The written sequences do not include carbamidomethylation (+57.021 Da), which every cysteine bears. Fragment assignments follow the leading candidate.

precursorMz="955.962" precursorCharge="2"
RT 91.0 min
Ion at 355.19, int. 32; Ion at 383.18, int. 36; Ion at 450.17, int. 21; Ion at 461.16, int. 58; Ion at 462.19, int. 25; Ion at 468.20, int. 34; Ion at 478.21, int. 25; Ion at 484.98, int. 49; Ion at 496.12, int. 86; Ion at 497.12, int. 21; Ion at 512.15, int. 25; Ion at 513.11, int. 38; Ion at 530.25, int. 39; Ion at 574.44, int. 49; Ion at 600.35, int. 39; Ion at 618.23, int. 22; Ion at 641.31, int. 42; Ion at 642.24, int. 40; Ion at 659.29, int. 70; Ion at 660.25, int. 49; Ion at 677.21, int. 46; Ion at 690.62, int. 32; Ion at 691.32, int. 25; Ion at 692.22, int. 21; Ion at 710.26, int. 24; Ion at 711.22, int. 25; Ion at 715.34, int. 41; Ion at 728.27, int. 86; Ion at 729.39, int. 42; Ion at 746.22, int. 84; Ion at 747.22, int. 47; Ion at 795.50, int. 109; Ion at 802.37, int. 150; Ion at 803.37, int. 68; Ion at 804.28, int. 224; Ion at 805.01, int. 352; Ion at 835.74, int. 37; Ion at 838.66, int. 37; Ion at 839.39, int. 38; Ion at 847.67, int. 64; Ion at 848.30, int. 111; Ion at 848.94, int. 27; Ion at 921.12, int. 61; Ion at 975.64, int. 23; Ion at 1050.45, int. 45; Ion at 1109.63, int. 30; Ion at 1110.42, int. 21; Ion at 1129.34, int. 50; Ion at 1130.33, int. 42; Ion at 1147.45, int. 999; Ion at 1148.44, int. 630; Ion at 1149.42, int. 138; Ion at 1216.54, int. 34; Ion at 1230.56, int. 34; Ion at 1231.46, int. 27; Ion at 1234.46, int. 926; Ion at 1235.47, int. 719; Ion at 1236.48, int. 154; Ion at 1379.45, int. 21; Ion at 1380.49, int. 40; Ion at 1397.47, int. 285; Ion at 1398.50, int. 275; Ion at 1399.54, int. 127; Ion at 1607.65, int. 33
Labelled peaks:
b4-H2O	383.18
b5-H2O	496.12
y5	513.11
y6	600.35
b6-H2O	659.29
b6	677.21
y7	715.34
b7-H2O	746.22
b7-H2O isotope	747.22
y15-H2O++	795.50
y8	802.37
y8 isotope	803.37
y15++	804.28
y16++	848.30
y10	1050.45
y11	1147.45
y11 isotope	1148.44
y12-H2O	1216.54
y12	1234.46
y12 isotope	1235.47
y13	1397.47
y15	1607.65
Assignment: ESSPLYSPTFSDSTSAVK[Label:13C(6)15N(2)]
Estimated probability: 0.99
Other contenders: none found
Molecular formula: C77[13C]6H127N17[15N]2O32; Calculated monoisotopic mass: 1909.9037 Da; Intensity explained: 67%; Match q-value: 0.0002; Protein: Microtubule-associated protein 1B (MAP1B, P46821); Taxon: Homo sapiens; Measured neutral mass: 1909.909 Da

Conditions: The sample originates from Homo sapiens. The study identifies interaction partners of the retromer-associated sorting nexin SNX3 in human cells to understand how SNX3-retromer sorts the Wnt chaperone Wntless. GFP, GFP-SNX3 and GFP-SNX12 expressing RPE-1 cells were SILAC-labelled, immunoisolated with GFP traps, pooled and analysed together in one multiplexed LC-MS/MS dataset. Sample details: strain: RPE-1; material: cell lysate; extract: GFP nanotrap immunoprecipitation; silac channels: GFP (light), GFP-SNX3 (medium), GFP-SNX12 (heavy). Peptides were produced with trypsin as the protease. Fragmentation by CID; spectra measured on LTQ Orbitrap Velos. Fragment m/z values are accurate only to about 0.5.